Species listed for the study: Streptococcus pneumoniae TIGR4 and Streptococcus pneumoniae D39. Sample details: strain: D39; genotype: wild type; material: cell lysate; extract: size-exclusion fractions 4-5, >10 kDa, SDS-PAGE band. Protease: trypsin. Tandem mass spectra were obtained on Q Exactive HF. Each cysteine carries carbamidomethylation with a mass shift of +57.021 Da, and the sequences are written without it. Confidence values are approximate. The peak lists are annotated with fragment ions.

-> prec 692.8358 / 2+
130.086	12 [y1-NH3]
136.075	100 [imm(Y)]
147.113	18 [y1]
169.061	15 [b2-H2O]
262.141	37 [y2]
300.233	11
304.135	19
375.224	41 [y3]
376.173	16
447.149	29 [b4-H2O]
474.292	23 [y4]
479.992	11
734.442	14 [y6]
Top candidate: EGYDADFIVLDK
Confidence: 90%
Lower-ranked matches: nothing close
PTMs: none
Theoretical neutral mass: 1383.6558 Da
Matched intensity: 84%
Bonds covered: 5 of 11
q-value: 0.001
Organism: Streptococcus pneumoniae
Observed mass: 1383.657 Da
Order not shown by the fragments: E1-D6, F7-I8